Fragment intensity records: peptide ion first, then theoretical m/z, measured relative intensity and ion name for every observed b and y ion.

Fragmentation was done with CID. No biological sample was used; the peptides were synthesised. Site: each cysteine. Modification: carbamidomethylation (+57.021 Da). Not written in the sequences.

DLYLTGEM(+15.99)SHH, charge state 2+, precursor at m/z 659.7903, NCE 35
229.118  84 [b2]
293.136  11 [y2]
357.137  12 [y6²⁺]
380.168  41 [y3]
392.182  395 [b3]
407.661  53 [y7²⁺]
464.203  77 [y8²⁺]
505.266  137 [b4]
527.203  104 [y4]
545.735  582 [y9²⁺]
582.255  22 [b10²⁺]
602.277  103 [y10²⁺]
606.313  214 [b5]
663.335  5 [b6]
713.267  700 [y6]
792.377  31 [b7]
814.315  1000 [y7]
927.399  437 [y8]
939.413  19 [b8]
1026.445  16 [b9]
1090.462  84 [y9]
1163.504  47 [b10]
1203.546  1 [y10]

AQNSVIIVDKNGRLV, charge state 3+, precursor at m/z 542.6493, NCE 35
194.139  1 [y3²⁺]
200.103  57 [b2]
231.170  1 [y2]
314.146  17 [b3]
343.719  12 [y6²⁺]
387.271  1 [y3]
401.178  15 [b4]
401.233  15 [y7²⁺]
444.293  14 [y4]
450.767  17 [y8²⁺]
500.246  8 [b5]
507.309  27 [y9²⁺]
558.336  11 [y5]
563.851  96 [y10²⁺]
591.828  1 [b11²⁺]
613.330  74 [b6]
613.385  74 [y11²⁺]
620.338  2 [b12²⁺]
656.901  80 [y12²⁺]
686.431  25 [y6]
698.389  3 [b13²⁺]
713.922  1000 [y13²⁺]
726.414  4 [b7]
754.931  16 [b14²⁺]
777.952  6 [y14²⁺]
801.458  4 [y7]
825.483  4 [b8]
900.526  5 [y8]
940.510  1 [b9]
1013.610  1 [y9]
1068.605  1 [b10]
1126.694  1 [y10]

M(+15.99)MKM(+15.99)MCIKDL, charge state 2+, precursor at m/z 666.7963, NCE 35
247.129  27 [y2]
279.083  44 [b2]
343.131  7 [b5²⁺]
375.224  173 [y3]
390.193  89 [y6²⁺]
407.178  93 [b3]
423.146  74 [b6²⁺]
463.711  36 [y7²⁺]
488.308  66 [y4]
527.758  43 [y8²⁺]
543.735  107 [b8²⁺]
554.214  90 [b4]
593.279  66 [y9²⁺]
601.249  1000 [b9²⁺]
648.339  859 [y5]
685.254  38 [b5]
779.379  31 [y6]
845.285  62 [b6]
926.414  66 [y7]
958.369  358 [b7]
1054.509  36 [y8]
1086.464  25 [b8]
1185.550  5 [y9]
1201.491  1 [b9]

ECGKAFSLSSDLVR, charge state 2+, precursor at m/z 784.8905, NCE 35
274.187  19 [y2]
290.081  42 [b2]
347.102  17 [b3]
387.271  218 [y3]
395.227  7 [y7²⁺]
447.213  8 [b8²⁺]
475.197  64 [b4]
502.298  59 [y4]
534.245  10 [b10²⁺]
546.234  127 [b5]
589.330  225 [y5]
611.843  106 [y11²⁺]
640.354  351 [y12²⁺]
648.300  63 [b12²⁺]
676.362  630 [y6]
693.302  181 [b6]
720.369  569 [y13²⁺]
789.446  198 [y7]
876.479  827 [y8]
893.419  120 [b8]
980.451  53 [b9]
1023.547  863 [y9]
1067.483  35 [b10]
1094.584  1000 [y10]
1182.510  217 [b11]
1222.679  57 [y11]
1279.700  108 [y12]
1295.594  11 [b12]
1394.662  103 [b13]
1439.731  22 [y13]

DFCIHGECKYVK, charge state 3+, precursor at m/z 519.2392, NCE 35
147.113  2 [y1]
246.181  14 [y2]
263.103  80 [b2]
269.173  1 [y4²⁺]
337.142  2 [b5²⁺]
349.189  87 [y5²⁺]
365.652  1 [b6²⁺]
409.245  16 [y3]
413.710  4 [y6²⁺]
423.133  63 [b3]
430.174  5 [b7²⁺]
510.189  13 [b8²⁺]
510.750  137 [y8²⁺]
536.217  5 [b4]
537.340  10 [y4]
567.292  227 [y9²⁺]
574.237  31 [b9²⁺]
647.308  1000 [y10²⁺]
655.768  13 [b10²⁺]
673.276  24 [b5]
697.370  19 [y5]
720.842  35 [y11²⁺]
730.298  3 [b6]
826.413  4 [y6]
859.340  33 [b7]
883.434  29 [y7]
1019.371  5 [b8]
1020.493  10 [y8]
1133.577  1 [y9]
1147.466  16 [b9]
1293.608  1 [y10]

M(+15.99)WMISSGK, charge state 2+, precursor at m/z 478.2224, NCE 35
147.113  60 [y1]
204.134  51 [y2]
246.145  47 [y5²⁺]
291.166  294 [y3]
334.122  315 [b2]
378.198  463 [y4]
404.705  105 [y7²⁺]
465.162  476 [b3]
491.282  623 [y5]
578.247  183 [b4]
622.323  769 [y6]
665.279  1000 [b5]
752.311  18 [b6]
808.402  109 [y7]
809.332  162 [b7]

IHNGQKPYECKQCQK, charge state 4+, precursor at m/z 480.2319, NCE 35
138.089  2 [y2²⁺]
147.113  5 [y1]
183.100  4 [b3²⁺]
226.794  6 [b6³⁺]
251.150  185 [b2]
259.145  5 [b7³⁺]
275.171  8 [y2]
275.640  8 [b5²⁺]
282.134  13 [y4²⁺]
327.481  5 [y7³⁺]
339.688  13 [b6²⁺]
346.181  14 [y5²⁺]
356.514  12 [b9³⁺]
365.193  32 [b3]
381.836  22 [y8³⁺]
388.214  30 [b7²⁺]
414.186  187 [y9³⁺]
422.215  33 [b4]
426.197  299 [y6²⁺]
435.202  107 [y3]
456.885  64 [y10³⁺]
490.718  19 [y7²⁺]
495.242  19 [b12³⁺]
518.578  116 [y12³⁺]
534.267  140 [b9²⁺]
548.585  54 [b13³⁺]
550.273  231 [b5]
556.592  1000 [y13³⁺]
563.261  82 [y4]
572.250  78 [y8²⁺]
602.279  739 [y14³⁺]
614.282  76 [b10²⁺]
620.776  718 [y9²⁺]
678.330  81 [b11²⁺]
678.368  81 [b6]
684.824  35 [y10²⁺]
691.356  7 [y5]
742.359  19 [b12²⁺]
775.421  2 [b7]
777.364  25 [y12²⁺]
834.385  30 [y13²⁺]
851.386  8 [y6]
980.429  8 [y7]
1067.527  3 [b9]
1240.545  2 [y9]

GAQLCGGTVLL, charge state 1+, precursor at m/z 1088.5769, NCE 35
344.254  1 [y3]
370.208  18 [b4]
445.302  3 [y4]
502.324  6 [y5]
530.239  47 [b5]
559.345  19 [y6]
587.261  31 [b6]
644.282  59 [b7]
719.376  77 [y7]
745.330  100 [b8]
832.460  55 [y8]
844.398  833 [b9]
957.482  1000 [b10]
960.518  70 [y9]
1031.555  1 [y10]

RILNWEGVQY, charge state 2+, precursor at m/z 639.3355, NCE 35
182.081  37 [y1]
270.192  29 [b2]
310.140  360 [y2]
342.203  5 [b5²⁺]
383.277  120 [b3]
409.208  20 [y3]
435.235  56 [b7²⁺]
466.230  89 [y4]
484.769  470 [b8²⁺]
497.319  188 [b4]
548.799  967 [b9²⁺]
595.272  150 [y5]
683.399  183 [b5]
781.352  101 [y6]
812.441  356 [b6]
869.463  211 [b7]
895.394  88 [y7]
968.531  1000 [b8]
1008.479  22 [y8]
1096.590  197 [b9]

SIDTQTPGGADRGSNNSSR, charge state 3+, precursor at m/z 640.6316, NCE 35
201.123  42 [b2]
232.117  1 [y4²⁺]
262.151  2 [y2]
316.150  40 [b3]
332.654  1 [y6²⁺]
349.183  3 [y3]
417.198  52 [b4]
439.215  71 [y8²⁺]
463.226  3 [y4]
496.729  21 [y9²⁺]
532.247  11 [y10²⁺]
545.257  53 [b5]
560.758  16 [y11²⁺]
577.269  5 [y5]
589.269  35 [y12²⁺]
600.286  6 [b12²⁺]
628.797  224 [b13²⁺]
637.795  4 [y13²⁺]
646.304  5 [b6]
664.301  3 [y6]
672.313  3 [b14²⁺]
688.319  438 [y14²⁺]
721.322  17 [y7]
729.334  1 [b15²⁺]
743.357  64 [b7]
752.348  169 [y15²⁺]
786.356  2 [b16²⁺]
800.378  2 [b8]
802.872  195 [y16²⁺]
829.872  3 [b17²⁺]
857.400  1 [b9]
860.386  1000 [y17²⁺]
873.388  1 [b18²⁺]
877.423  8 [y8]
916.928  1 [y18²⁺]
928.437  2 [b10]
1043.464  1 [b11]
1120.509  1 [y11]

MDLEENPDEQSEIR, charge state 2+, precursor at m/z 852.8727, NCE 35
247.075  9 [b2]
288.203  45 [y2]
360.159  37 [b3]
417.246  29 [y3]
487.233  63 [y8²⁺]
489.201  80 [b4]
504.278  148 [y4]
544.254  7 [y9²⁺]
618.244  133 [b5]
632.336  99 [y5]
673.297  17 [y11²⁺]
729.839  128 [y12²⁺]
732.287  296 [b6]
761.379  79 [y6]
787.352  19 [y13²⁺]
829.340  34 [b7]
876.406  56 [y7]
944.367  41 [b8]
973.458  1000 [y8]
1073.409  70 [b9]
1087.501  475 [y9]
1201.468  79 [b10]
1216.544  210 [y10]
1288.500  27 [b11]
1345.587  65 [y11]
1417.542  39 [b12]
1458.671  6 [y12]
1530.626  51 [b13]
1573.698  3 [y13]